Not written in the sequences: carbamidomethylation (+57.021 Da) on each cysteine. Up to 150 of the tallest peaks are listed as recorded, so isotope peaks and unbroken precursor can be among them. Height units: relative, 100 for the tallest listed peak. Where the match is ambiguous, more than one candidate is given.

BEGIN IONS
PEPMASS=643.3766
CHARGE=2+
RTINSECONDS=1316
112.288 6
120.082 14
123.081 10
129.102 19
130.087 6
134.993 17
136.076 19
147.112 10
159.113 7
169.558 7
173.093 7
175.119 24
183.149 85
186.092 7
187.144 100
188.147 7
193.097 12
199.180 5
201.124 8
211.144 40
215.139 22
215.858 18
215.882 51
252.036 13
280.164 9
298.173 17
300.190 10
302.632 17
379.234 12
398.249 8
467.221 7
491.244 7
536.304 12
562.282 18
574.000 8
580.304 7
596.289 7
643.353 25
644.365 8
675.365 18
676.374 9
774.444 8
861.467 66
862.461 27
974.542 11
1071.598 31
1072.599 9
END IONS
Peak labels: 147.112 -> y(1) +K, 491.244 -> y(4) +DQT, 562.282 -> y(5) +A, 675.365 -> y(6) +I, 774.444 -> y(7) +V, 861.467 -> y(8) +S, 974.542 -> y(9) +L, 1071.598 -> y(10) +P, 536.304 -> y(10)++, 215.139 -> b(2) +TI, 129.102 -> y(1)-H2O, 130.087 -> y(1)-NH3, 187.144 -> a(2), 280.164 -> PLS-H2O internal, 298.173 -> PLS internal, 300.190 -> LSV internal, 188.147 -> a(2) isotope, 676.374 -> y(6) isotope, 1072.599 -> y(10) isotope
Best match: TIPLSVIADQTK (prob. 99%)
Modified residues: none; Formula: C57H100N14O19; Calculated mass: 1284.7289 Da; Bonds covered: 8 of 11; Protein: PCI domain-containing protein (LOC100841254, I1I6J0); Position in protein: 298-309; Taxon: Brachypodium distachyon; Precursor neutral mass: 1284.739 Da; Residues whose order the peaks leave open: T1-I2, D9-T11

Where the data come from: The sample was taken from Brachypodium distachyon. Proteins were digested with trypsin. For these measurements the instrument was Q Exactive HF and fragmentation was done by HCD.